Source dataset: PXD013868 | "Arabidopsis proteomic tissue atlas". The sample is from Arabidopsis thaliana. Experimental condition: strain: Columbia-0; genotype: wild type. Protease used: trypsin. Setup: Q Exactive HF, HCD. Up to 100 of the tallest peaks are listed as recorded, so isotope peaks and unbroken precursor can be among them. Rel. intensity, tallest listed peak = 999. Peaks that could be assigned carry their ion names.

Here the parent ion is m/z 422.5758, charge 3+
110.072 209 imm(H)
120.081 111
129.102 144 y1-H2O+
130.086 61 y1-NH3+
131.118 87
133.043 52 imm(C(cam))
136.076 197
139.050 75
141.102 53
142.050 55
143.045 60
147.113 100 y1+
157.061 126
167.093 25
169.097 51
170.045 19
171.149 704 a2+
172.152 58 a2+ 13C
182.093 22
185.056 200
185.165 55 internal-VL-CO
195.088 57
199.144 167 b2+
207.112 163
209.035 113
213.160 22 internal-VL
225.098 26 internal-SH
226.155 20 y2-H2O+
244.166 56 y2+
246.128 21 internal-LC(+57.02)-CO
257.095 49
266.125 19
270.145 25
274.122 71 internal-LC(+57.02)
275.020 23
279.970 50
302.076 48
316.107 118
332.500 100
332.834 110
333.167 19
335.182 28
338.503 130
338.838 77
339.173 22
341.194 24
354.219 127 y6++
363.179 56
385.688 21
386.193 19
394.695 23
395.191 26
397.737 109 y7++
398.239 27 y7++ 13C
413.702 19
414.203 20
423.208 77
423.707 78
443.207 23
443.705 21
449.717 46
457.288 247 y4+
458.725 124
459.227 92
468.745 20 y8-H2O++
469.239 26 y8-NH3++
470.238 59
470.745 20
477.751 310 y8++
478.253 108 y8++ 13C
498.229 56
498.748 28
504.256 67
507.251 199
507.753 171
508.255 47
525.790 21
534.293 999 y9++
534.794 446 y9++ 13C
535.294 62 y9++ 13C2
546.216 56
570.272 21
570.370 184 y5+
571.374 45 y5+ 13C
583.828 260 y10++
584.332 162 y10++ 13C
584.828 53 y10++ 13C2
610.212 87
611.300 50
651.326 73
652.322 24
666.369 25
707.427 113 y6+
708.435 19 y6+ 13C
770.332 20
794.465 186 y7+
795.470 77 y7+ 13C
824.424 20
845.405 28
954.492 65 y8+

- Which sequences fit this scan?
    VVLC(+57.02)SHLGRPK (0.99)

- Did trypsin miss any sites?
  No site was missed.

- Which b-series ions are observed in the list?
  b2.

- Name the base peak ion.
  Ion: y9++. m/z: 534.293. Corresponds to the last 9 residues (LCSHLGRPK), charge 2+.